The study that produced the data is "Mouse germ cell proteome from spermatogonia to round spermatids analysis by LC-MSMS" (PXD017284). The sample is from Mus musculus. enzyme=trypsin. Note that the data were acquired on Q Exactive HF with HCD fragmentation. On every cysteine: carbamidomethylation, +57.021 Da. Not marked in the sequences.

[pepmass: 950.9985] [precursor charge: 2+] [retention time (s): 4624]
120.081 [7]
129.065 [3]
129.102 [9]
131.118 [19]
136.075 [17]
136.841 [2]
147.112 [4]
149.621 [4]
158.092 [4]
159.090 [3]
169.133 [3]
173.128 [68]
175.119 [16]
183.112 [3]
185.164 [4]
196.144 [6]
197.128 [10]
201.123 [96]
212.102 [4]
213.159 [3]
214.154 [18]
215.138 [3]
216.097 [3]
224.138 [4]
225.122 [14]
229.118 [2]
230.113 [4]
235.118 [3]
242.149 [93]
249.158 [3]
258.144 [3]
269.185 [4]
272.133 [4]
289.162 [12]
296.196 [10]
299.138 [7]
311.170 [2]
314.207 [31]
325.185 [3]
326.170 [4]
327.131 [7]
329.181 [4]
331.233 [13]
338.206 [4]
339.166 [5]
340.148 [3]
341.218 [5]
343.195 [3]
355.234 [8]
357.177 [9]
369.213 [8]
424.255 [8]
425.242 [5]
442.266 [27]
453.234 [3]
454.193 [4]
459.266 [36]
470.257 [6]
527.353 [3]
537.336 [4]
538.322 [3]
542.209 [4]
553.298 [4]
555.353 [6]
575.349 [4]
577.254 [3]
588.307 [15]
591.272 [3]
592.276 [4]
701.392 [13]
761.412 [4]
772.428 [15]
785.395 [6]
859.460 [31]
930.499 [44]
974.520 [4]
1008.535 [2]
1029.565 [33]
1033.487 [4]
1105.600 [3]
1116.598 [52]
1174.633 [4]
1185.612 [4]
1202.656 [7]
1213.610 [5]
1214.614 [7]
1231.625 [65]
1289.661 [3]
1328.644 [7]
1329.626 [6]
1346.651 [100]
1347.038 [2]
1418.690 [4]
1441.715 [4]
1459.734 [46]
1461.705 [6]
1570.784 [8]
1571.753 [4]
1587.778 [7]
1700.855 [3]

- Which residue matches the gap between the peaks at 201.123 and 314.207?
  The spacing of 113.084 matches leucine or isoleucine (L/I), whose residue mass is 113.084.

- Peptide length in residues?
  The peptide is 18 residues long.

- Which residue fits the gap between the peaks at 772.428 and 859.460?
  With a residue mass of 87.032, serine (S) matches the gap of 87.032.

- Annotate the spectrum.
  [(158.092, "y1-NH3"), (173.128, "a2"), (175.119, "y1"), (183.112, "b2-H2O"), (185.164, "int. VL-CO"), (201.123, "b2"), (212.102, "int. ASA-H2O"), (213.159, "int. VL"), (214.154, "int. LQ-CO"), (229.118, "int. ID"), (230.113, "int. ASA"), (242.149, "int. LQ"), (258.144, "int. SVA"), (272.133, "y2-NH3"), (289.162, "y2"), (296.196, "b3-H2O"), (314.207, "b3"), (329.181, "int. VASA"), (341.218, "int. VLQ"), (343.195, "int. ASAL"), (355.234, "int. LQI"), (357.177, "int. QID"), (424.255, "b4-H2O"), (425.242, "b4-NH3"), (442.266, "b4"), (459.266, "y4"), (470.257, "int. LQID"), (527.353, "a5"), (537.336, "b5-H2O"), (538.322, "b5-NH3"), (555.353, "b5"), (588.307, "y5"), (701.392, "y6"), (772.428, "y7"), (785.395, "b7"), (859.460, "y8"), (930.499, "y9"), (1029.565, "y10"), (1116.598, "y11"), (1213.610, "y12-H2O"), (1214.614, "y12-H2O 13C"), (1231.625, "y12"), (1328.644, "y13-H2O"), (1329.626, "y13-NH3"), (1346.651, "y13"), (1441.715, "y14-H2O"), (1459.734, "y14"), (1587.778, "y15")]

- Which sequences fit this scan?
  #1 TVLQIDN[+0.9840]SVASALEGINR (prob. 0.99)

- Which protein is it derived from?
  Mitochondrial import receptor subunit TOM34 (Tomm34, Q9CYG7), residues 110 to 127.